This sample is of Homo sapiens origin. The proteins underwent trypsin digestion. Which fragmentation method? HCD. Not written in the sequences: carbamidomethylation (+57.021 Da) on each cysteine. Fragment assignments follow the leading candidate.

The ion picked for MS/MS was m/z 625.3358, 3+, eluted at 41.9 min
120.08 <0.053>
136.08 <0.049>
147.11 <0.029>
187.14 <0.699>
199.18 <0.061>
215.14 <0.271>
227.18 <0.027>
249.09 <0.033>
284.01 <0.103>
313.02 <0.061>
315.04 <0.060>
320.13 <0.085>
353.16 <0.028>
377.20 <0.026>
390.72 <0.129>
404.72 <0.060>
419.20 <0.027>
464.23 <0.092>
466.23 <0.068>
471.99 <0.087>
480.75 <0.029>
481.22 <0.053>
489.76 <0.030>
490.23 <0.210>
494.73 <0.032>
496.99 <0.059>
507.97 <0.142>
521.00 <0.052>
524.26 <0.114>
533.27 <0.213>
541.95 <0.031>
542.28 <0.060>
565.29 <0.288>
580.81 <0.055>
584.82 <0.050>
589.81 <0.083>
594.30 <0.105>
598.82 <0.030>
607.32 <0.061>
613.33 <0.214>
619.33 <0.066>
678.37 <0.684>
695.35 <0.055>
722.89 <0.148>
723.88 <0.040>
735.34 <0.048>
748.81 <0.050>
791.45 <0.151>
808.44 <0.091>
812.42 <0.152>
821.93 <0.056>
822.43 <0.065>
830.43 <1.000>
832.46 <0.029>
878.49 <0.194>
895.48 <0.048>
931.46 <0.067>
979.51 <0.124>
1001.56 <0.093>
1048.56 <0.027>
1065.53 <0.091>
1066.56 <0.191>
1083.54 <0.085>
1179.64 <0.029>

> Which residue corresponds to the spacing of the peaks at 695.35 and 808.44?
The interval measures 113.09 and matches leucine or isoleucine (L/I), residue mass 113.08.

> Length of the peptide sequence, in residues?
Peptide length = 17 residues.

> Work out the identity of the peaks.
y1 at 147.11, y3 at 377.20, y4 at 464.23, y5 at 565.29, y6 at 678.37, y7 at 791.45, y8 at 878.49, y10 at 1066.56, y11 at 1179.64, y13++ at 722.89, y15++ at 830.43, b2 at 215.14, b6 at 695.35, b7 at 808.44, b7++ at 404.72, b8 at 895.48, b10 at 1083.54, b10++ at 542.28, b11++ at 598.82, y10-H2O at 1048.56, y15-NH3++ at 821.93, b9-H2O++ at 489.76, b10-H2O at 1065.53, b10-H2O++ at 533.27, b11-H2O++ at 589.81, a2 at 187.14, p-H2O+++ at 619.33, internal II-CO at 199.18, internal II at 227.18, internal SQH at 353.16, internal SQHQ at 481.22, y15-NH3++ isotope at 822.43

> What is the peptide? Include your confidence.
TISQHQISTSIITSTQ[+0.9840]K
Certainty: near certain
Other possibilities: nothing close

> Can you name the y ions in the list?
y1, y3, y4, y5, y6, y7, y8, y10, y11, y13 and y15.

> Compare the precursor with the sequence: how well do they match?
Computed m/z 625.3337, giving +3.4 ppm error.

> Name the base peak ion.
What appears at m/z 830.43 is y15++, namely the last 15 residues (SQHQISTSIITSTQK), charge 2+.

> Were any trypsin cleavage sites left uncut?
No site was missed.